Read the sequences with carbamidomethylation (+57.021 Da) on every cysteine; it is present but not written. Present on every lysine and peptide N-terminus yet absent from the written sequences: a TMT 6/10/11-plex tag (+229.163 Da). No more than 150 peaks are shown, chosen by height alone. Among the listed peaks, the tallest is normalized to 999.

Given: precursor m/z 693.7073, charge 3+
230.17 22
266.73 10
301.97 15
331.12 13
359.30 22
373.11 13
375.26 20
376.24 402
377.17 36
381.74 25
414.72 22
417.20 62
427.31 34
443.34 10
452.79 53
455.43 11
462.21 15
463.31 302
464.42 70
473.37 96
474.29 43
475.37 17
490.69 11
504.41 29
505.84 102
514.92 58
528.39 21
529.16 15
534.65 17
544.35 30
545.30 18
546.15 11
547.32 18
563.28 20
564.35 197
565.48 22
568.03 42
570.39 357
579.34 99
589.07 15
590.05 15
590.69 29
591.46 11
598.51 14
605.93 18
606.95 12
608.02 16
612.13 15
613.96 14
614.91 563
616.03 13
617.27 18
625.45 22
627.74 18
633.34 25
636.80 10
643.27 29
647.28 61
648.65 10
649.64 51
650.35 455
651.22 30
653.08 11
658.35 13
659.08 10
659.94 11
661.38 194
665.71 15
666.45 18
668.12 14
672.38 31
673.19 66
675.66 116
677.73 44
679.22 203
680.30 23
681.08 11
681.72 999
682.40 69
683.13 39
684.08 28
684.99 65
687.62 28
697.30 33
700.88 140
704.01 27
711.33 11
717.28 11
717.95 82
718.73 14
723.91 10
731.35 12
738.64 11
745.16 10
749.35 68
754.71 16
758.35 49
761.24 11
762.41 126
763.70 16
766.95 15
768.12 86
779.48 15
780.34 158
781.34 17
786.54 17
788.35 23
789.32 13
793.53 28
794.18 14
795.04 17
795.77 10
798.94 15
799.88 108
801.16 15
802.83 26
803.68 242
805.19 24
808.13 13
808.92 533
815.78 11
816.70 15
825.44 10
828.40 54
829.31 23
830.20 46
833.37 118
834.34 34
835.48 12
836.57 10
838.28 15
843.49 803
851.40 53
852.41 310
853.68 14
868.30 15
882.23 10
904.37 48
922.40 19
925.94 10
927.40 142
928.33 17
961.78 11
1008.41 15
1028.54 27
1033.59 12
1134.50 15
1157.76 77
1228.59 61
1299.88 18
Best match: PQLEMVTEAATDTSK
Probability: 0.99
Modified residues: only the fixed ones | Chemical formula: C83[13C]8H153N19[15N]2O31S | Precursor error: +1.4 ppm | Share of listed intensity explained: 60% | Backbone bonds with an ion: 11 of 14 | Measured neutral mass: 2078.100 Da
Fragment annotation: 376.24 y1+ | 463.31 y2+ | 564.35 y3+ | 679.22 y4+ | 780.34 y5+ | 851.40 y6+ | 697.30 b4+ | 828.40 b5+ | 927.40 b6+ | 1028.54 b7+ | 514.92 b7++ | 579.34 b8++ | 1228.59 b9+ | 614.91 b9++ | 650.35 b10++ | 700.88 b11++ | 758.35 b12++ | 808.92 b13++ | 852.41 b14++ | 661.38 y4-H2O+ | 762.41 y5-H2O+ | 833.37 y6-H2O+ | 505.84 b7-H2O++ | 570.39 b8-H2O++ | 749.35 b12-H2O++ | 799.88 b13-H2O++ | 843.49 b14-H2O++ | 427.31 a2+ | 377.17 y1+ isotope | 464.42 y2+ isotope | 565.48 y3+ isotope | 781.34 y5+ isotope | 829.31 b5+ isotope | 834.34 y6-H2O+ isotope | 928.33 b6+ isotope

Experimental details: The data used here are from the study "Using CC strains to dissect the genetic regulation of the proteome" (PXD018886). Sampled organism(s): Mus musculus. Conditions of this sample: material: liver; strain: Collaborative Cross inbred strains (mixed); mixed: 10 Collaborative Cross mice of both sexes plus pooled reference channel. Protease for the digest: trypsin. Tandem mass spectra were obtained on Orbitrap Fusion Lumos by means of CID fragmentation. The fragment scans are low resolution (about ±0.5 m/z).